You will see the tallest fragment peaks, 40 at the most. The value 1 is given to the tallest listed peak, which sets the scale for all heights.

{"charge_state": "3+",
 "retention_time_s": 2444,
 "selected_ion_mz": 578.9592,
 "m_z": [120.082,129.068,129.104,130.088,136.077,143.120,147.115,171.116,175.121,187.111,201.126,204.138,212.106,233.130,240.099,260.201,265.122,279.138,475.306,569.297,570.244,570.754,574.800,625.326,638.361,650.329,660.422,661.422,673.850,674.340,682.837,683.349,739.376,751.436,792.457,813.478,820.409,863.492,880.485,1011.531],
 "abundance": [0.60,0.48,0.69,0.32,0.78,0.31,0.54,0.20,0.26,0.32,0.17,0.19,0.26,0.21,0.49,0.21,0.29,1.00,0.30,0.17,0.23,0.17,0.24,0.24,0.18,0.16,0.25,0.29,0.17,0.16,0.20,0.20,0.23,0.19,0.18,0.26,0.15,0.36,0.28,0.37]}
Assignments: 136.077 (imm Y); 129.104 (y1-H2O); 147.115 (y1); 240.099 (b2-H2O); 1011.531 (y8); 130.088 (y1-NH3); 880.485 (y7); 574.800 (y9++); 625.326 (y10++); 739.376 (y12++); 570.244 (b5-NH3); 260.201 (y2); 682.837 (y11++); 751.436 (y6); 638.361 (y5)
Peptide call: EQLDTHMELYSQLK (99%)
PTMs: none
Intensity explained: 42%
Bond coverage: 10 of 13
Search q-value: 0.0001
Species: Homo sapiens
Measured neutral mass: 1733.856 Da
Order taken from the database: E1-Q2, Y10-Q12

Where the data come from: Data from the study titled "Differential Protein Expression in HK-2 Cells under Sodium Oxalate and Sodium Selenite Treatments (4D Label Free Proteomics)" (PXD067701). Sample species: Homo sapiens. Recorded for this sample: strain: HK-2; material: cells. Protein digestion was performed with trypsin. The spectra come from Q Exactive, and fragmentation was by HCD.